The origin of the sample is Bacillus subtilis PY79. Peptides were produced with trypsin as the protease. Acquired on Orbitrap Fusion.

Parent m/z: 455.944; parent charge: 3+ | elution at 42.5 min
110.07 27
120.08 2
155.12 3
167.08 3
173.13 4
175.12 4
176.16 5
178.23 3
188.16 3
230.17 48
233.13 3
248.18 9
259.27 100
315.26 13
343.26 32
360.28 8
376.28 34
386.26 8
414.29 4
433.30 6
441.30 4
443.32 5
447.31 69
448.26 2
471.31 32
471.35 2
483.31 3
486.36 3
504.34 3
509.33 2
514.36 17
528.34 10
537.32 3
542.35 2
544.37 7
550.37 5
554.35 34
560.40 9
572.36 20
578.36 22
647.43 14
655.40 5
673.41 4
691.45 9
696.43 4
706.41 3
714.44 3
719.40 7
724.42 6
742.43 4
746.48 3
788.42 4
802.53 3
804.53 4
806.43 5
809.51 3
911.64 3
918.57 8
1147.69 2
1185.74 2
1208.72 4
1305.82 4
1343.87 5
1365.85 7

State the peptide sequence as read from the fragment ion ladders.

The precursor has m/z 455.944 and charge 3+, which gives a neutral mass of 1364.810 Da.

Reading the y ions from the C-terminus, with water plus a proton (19.018) as the start:
y1 376.28: +357.26 = K(+229.16)
y2 447.31: +71.03 = A
y3 560.40: +113.09 = L/I
y4 647.43: +87.03 = S
Gap between the last y ion and the whole peptide (MH+): 718.39 = an unassigned stretch

For the b series, read from the N-terminus and start from a proton (1.007):
b1 343.26: +342.25 = L/I with the terminal +229.16
b2 471.31: +128.05 = Q
b3 572.36: +101.05 = T
b4 719.40: +147.04 = M(+15.99)
b5 806.43: +87.03 = S
Subtract the last b ion from the whole peptide (MH+, less water): 541.38 = an unassigned stretch

The assignment is (tmt)-IQTM(ox)SLAK(tmt), and calculation gives its mass as 1364.810 Da. The steps do not tell L from I, so the letters chosen there are not shown by the ladders.

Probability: 99%
Ions assigned: cleaved tag = 230.17, a1 = 315.26, b1 = 343.26, y1 = 376.28, a2 = 443.32, y2 = 447.31, y6++ = 448.26, b2 = 471.31, a3 = 544.37, b3-H2O = 554.35, y3 = 560.40, b3 = 572.36, y4 = 647.43, b4-CH4SO = 655.40, b4 = 719.40, b5-CH4SO = 742.43, b5-H2O = 788.42, b5 = 806.43